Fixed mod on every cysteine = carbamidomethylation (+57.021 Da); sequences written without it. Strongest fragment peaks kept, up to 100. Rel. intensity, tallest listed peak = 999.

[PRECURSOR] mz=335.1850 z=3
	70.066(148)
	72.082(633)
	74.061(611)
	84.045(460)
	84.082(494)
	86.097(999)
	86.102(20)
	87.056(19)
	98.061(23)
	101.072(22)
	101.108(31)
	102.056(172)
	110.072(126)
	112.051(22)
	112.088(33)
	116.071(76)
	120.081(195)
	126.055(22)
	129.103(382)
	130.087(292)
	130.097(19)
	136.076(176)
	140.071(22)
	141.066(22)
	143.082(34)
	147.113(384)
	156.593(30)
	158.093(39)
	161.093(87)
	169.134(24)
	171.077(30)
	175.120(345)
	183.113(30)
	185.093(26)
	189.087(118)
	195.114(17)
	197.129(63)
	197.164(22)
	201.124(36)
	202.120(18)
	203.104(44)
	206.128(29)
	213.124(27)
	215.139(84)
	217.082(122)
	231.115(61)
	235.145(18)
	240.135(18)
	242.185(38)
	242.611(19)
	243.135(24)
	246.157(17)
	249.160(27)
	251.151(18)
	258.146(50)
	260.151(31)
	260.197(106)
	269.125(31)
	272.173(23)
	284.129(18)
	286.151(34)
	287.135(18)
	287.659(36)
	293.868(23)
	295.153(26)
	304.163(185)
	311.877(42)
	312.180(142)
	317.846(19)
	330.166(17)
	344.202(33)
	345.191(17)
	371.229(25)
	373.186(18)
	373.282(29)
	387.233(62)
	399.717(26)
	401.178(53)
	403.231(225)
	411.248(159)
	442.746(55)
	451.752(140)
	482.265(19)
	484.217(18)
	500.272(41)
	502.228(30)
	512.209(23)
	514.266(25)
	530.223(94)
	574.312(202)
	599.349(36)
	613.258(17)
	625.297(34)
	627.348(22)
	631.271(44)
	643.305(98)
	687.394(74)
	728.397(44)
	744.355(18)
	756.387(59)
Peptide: TERDELLK
Match confidence: confident, 99%
Also possible: none close
Mods: none
Chemical formula: C42H74N12O16
Cleavages seen: 6 of 7
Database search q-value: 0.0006
Protein: Programmed cell death 6-interacting protein (PDCD6IP, Q8WUM4)
Neutral mass: 1002.533 Da
Identified fragments: y1 = 147.113, y1 2+ = 74.061, y2 = 260.197, y3 = 373.282, y6 2+ = 387.233, y7 2+ = 451.752, b4 = 502.228, b5 = 631.271, b6 = 744.355, y1-H2O = 129.103, y1-NH3 = 130.087, y2-H2O = 242.185, y7-H2O 2+ = 442.746, b4-H2O = 484.217, b4-H2O 2+ = 242.611, b5-H2O = 613.258, a2 = 203.104, int(ERD) = 401.178, int(RDEL) = 514.266, int(ERDE) = 530.223, imm E-H2O = 84.045, imm K-NH3 = 84.082, imm L/I = 86.097, imm K = 101.108, imm E = 102.056, imm R-NH3 = 112.088

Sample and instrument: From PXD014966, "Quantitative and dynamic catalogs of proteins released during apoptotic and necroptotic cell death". Sample origin: Homo sapiens. Proteins were subjected to digestion with trypsin. How were the ions fragmented? By HCD.